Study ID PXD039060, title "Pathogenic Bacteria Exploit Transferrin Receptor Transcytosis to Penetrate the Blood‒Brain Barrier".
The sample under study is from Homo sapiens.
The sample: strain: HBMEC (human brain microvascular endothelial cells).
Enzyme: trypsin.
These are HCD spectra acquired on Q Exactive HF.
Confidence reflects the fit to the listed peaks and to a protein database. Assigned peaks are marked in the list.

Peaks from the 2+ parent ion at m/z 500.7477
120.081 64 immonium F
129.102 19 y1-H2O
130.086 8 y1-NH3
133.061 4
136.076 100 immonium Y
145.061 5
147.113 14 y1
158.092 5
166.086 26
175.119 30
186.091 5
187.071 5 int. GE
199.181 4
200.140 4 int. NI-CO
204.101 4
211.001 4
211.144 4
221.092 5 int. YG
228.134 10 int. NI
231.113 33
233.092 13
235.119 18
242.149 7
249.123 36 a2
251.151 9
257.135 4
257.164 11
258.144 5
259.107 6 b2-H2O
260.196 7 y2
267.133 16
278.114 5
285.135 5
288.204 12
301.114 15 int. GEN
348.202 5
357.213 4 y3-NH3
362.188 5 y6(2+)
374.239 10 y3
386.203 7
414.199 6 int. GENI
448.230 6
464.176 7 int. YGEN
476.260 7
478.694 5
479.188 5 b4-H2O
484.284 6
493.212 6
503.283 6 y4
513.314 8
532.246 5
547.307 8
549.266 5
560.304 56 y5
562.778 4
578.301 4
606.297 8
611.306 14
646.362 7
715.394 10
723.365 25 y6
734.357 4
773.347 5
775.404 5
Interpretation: EFYGENIK as its M+1 isotope - very likely, 90%
PTMs: none
Theoretical neutral mass: 998.4709 Da
Share of listed intensity explained: 54%
Order not fixed by the main ion series: E1-F2